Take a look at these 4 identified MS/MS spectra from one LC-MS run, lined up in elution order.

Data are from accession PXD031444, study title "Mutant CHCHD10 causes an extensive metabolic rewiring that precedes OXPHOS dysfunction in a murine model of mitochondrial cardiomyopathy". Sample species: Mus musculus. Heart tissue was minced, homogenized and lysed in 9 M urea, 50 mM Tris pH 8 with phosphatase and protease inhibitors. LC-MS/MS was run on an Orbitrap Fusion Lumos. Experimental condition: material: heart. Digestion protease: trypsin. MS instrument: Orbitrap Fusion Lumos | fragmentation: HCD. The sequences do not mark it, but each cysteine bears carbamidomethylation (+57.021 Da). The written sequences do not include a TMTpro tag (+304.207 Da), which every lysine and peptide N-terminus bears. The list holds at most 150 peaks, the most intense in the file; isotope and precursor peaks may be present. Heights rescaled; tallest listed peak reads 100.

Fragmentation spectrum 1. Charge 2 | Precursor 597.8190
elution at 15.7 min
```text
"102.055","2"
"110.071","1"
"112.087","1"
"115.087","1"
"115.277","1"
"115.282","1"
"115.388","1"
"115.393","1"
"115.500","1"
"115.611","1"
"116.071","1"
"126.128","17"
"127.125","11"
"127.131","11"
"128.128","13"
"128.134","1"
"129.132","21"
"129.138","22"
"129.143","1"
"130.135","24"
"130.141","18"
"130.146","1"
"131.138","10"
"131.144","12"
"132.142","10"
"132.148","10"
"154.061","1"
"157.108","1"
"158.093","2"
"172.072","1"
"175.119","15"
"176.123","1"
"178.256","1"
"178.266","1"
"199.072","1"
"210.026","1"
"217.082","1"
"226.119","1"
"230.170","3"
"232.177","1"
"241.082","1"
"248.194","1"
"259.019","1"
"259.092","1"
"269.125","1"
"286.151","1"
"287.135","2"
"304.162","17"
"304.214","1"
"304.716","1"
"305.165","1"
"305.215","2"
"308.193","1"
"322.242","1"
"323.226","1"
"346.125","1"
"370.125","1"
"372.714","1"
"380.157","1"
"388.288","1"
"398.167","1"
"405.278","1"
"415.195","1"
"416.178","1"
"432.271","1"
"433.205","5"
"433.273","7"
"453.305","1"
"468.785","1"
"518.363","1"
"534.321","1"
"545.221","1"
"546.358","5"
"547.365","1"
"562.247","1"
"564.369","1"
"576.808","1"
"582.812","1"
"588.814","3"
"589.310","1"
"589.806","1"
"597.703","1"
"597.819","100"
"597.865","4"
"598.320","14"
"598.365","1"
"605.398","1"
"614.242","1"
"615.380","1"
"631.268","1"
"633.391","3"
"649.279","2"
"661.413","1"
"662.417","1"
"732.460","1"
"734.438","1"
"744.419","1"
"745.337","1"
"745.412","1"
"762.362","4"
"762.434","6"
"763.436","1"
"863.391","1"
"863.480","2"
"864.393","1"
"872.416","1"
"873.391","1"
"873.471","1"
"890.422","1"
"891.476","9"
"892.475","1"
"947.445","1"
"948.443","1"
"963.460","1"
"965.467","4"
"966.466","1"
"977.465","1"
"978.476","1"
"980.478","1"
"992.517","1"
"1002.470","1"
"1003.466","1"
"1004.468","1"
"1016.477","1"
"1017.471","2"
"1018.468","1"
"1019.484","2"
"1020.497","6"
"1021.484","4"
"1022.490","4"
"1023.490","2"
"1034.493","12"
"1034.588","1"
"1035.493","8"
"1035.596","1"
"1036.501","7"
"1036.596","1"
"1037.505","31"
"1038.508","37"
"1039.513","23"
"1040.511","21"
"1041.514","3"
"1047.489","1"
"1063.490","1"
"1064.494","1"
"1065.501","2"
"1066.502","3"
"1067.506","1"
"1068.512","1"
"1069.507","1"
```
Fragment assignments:
175.119	y1
304.162	y2
433.205	y3
562.247	y4
649.279	y5
762.362	y6
433.273	b1
546.358	b2
633.391	b3
762.434	b4
891.476	b5
157.108	y1-H2O
158.093	y1-NH3
286.151	y2-H2O
287.135	y2-NH3
415.195	y3-H2O
416.178	y3-NH3
545.221	y4-NH3
631.268	y5-H2O
745.337	y6-NH3
615.380	b3-H2O
744.419	b4-H2O
745.412	b4-NH3
873.471	b5-H2O
405.278	a1
518.363	a2
605.398	a3
734.438	a4
863.480	a5
588.814	prec-H2O(2+)
597.819	prec(2+)
346.125	internal SEE
102.055	E immonium
112.087	R-NH3 immonium
305.215	cleaved tag
126.128	reporter
127.125	reporter
127.131	reporter
128.128	reporter
128.134	reporter
129.132	reporter
129.138	reporter
129.143	reporter
130.135	reporter
130.141	reporter
130.146	reporter
131.138	reporter
131.144	reporter
132.142	reporter
132.148	reporter
176.123	y1 M+1
305.165	y2 M+1
547.365	b2 M+1
598.320	prec(2+) M+1
763.436	b4 M+1
892.475	b5 M+1
Possible peptides:
#1 QLSEEER (near certain, 99%)
Modifications: only the fixed ones; Calculated mass: 1193.6213 Da; Backbone bonds with an ion: 6 of 6

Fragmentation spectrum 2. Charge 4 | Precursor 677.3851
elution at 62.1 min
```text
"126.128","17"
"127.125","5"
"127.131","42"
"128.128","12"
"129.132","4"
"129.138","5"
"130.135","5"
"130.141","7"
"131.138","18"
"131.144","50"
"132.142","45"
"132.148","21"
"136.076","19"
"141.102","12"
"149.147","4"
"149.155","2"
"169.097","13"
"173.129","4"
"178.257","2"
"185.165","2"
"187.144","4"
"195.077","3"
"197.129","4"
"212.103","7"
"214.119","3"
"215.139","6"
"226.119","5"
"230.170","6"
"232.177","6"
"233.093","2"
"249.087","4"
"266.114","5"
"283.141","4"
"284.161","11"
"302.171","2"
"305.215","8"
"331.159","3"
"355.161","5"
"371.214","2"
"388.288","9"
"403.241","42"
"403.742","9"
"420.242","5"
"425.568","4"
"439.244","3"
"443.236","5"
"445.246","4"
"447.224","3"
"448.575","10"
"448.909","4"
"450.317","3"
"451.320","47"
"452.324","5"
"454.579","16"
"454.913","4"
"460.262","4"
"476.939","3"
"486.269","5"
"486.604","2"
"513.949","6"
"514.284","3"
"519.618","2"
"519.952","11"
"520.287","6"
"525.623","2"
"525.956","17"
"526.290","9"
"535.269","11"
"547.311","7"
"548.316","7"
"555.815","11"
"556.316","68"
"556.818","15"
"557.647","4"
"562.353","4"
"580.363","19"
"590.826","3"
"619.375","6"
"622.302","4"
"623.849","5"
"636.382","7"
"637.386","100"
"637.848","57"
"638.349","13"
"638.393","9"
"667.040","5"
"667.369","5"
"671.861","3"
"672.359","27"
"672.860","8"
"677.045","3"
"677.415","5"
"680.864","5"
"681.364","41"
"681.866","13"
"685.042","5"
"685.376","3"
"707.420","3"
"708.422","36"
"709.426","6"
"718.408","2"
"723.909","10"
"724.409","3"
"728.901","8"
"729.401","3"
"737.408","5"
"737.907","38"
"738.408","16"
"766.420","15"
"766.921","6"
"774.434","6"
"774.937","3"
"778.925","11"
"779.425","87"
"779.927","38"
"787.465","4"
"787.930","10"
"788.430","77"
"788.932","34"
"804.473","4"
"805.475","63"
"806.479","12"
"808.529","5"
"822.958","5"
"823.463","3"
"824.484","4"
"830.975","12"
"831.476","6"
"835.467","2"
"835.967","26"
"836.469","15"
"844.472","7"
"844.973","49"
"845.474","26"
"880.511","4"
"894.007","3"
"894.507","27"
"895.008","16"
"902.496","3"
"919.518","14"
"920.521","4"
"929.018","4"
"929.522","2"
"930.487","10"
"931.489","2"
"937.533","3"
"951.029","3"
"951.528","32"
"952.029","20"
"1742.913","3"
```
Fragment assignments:
451.320	y1
580.363	y2
637.386	y3
708.422	y4
805.475	y5
403.241	y5(2+)
919.518	y6
460.262	y6(2+)
420.242	b1
535.269	b2
622.302	b3
556.316	b5(2+)
637.848	b6(2+)
681.364	b7(2+)
737.907	b8(2+)
788.430	b9(2+)
844.973	b10(2+)
894.507	b11(2+)
951.528	b12(2+)
562.353	y2-H2O
619.375	y3-H2O
787.465	y5-H2O
902.496	y6-NH3
547.311	b5-H2O(2+)
672.359	b7-H2O(2+)
728.901	b8-H2O(2+)
779.425	b9-H2O(2+)
835.967	b10-H2O(2+)
141.102	internal PA-CO
169.097	internal PA
187.144	internal LT-CO
197.129	internal LT-H2O
212.103	internal NP
214.119	internal VN
215.139	internal LT
226.119	internal PAG
283.141	internal NPA
284.161	internal SLT-H2O
302.171	internal SLT
355.161	internal PAGE
136.076	Y immonium
305.215	cleaved tag
126.128	reporter
127.125	reporter
127.131	reporter
128.128	reporter
129.132	reporter
129.138	reporter
130.135	reporter
130.141	reporter
131.138	reporter
131.144	reporter
132.142	reporter
132.148	reporter
403.742	y5(2+) M+1
452.324	y1 M+1
556.818	b5(2+) M+1
638.349	b6(2+) M+1
638.393	y3 M+1
672.860	b7-H2O(2+) M+1
681.866	b7(2+) M+1
709.426	y4 M+1
729.401	b8-H2O(2+) M+1
738.408	b8(2+) M+1
779.927	b9-H2O(2+) M+1
788.932	b9(2+) M+1
806.479	y5 M+1
836.469	b10-H2O(2+) M+1
845.474	b10(2+) M+1
895.008	b11(2+) M+1
920.521	y6 M+1
952.029	b12(2+) M+1
Possible peptides:
#1 DDSGKYSLTLVNPAGEK (near certain, 99%)
Modifications: only the fixed ones; Calculated mass: 2705.5057 Da; Backbone bonds with an ion: 15 of 16

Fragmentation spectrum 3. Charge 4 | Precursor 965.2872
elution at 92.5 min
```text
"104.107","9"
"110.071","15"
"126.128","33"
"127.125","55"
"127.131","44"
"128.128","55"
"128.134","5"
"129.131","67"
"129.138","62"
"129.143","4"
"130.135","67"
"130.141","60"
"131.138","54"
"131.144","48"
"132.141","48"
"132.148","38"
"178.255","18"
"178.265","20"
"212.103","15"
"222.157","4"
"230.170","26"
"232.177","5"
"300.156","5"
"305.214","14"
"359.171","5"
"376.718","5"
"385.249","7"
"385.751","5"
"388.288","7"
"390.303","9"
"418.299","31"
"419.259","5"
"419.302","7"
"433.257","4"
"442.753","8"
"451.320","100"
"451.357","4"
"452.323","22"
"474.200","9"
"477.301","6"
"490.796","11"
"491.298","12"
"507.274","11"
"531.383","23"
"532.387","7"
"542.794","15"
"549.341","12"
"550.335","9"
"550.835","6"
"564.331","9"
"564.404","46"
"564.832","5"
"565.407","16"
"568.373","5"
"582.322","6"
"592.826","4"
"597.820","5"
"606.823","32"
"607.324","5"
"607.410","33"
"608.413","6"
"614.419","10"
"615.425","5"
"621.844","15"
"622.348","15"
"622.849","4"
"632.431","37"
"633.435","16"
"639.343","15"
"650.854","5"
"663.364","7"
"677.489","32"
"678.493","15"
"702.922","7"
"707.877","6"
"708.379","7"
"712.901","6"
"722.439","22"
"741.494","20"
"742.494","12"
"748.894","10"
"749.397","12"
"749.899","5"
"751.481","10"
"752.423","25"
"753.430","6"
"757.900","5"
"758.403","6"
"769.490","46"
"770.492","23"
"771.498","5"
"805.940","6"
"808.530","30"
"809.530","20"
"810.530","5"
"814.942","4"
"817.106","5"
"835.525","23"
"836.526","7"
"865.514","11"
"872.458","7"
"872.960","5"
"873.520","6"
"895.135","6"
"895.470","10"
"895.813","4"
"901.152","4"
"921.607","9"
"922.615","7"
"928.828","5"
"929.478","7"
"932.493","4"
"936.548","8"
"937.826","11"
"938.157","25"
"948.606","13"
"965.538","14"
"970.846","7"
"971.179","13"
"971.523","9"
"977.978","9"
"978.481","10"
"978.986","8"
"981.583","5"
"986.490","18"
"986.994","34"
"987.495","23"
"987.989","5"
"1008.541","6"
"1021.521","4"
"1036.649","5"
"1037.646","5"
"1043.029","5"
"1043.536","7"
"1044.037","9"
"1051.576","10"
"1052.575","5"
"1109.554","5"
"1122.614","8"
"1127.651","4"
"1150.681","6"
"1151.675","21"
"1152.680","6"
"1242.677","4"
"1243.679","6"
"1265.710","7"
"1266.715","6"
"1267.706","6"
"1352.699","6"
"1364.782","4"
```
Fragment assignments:
451.320	y1
607.410	y3
722.439	y4
835.525	y5
948.606	y6
419.259	b1
582.322	b2
639.343	b3
752.423	b4
865.514	b5
936.548	b6
1051.576	b7
1122.614	b8
1352.699	b10
817.106	b17(3+)
895.135	b19(3+)
937.826	b20(3+)
970.846	b21(3+)
1008.541	b22(3+)
300.156	internal LAD
110.071	H immonium
305.214	cleaved tag
126.128	reporter
127.125	reporter
127.131	reporter
128.128	reporter
128.134	reporter
129.131	reporter
129.138	reporter
129.143	reporter
130.135	reporter
130.141	reporter
131.138	reporter
131.144	reporter
132.141	reporter
132.148	reporter
452.323	y1 M+1
608.413	y3 M+1
753.430	b4 M+1
836.526	y5 M+1
895.470	b19(3+) M+1
938.157	b20(3+) M+1
971.179	b21(3+) M+1
1052.575	b7 M+1
Possible peptides:
#1 NYGILADATEQVGQHKDAYQVILDGVK (near certain, 99%)
Modifications: only the fixed ones; Calculated mass: 3857.1145 Da; Backbone bonds with an ion: 17 of 26

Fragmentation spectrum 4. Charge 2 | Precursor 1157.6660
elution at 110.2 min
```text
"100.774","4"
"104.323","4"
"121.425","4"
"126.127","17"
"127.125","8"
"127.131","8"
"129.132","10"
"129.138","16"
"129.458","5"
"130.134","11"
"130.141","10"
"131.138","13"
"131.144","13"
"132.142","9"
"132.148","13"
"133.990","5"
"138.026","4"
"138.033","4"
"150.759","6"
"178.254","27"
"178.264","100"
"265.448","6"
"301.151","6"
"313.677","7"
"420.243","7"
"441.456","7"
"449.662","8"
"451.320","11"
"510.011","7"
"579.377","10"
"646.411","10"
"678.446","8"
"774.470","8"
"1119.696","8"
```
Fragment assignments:
451.320	y1
579.377	y2
678.446	y3
420.243	b1
646.411	b3
774.470	b4
126.127	reporter
127.125	reporter
127.131	reporter
129.132	reporter
129.138	reporter
130.134	reporter
130.141	reporter
131.138	reporter
131.144	reporter
132.142	reporter
132.148	reporter
Possible peptides:
#1 DLLQTELSGFLDVQK (very likely, 90%)
Modifications: only the fixed ones; Calculated mass: 2313.3077 Da; Backbone bonds with an ion: 6 of 14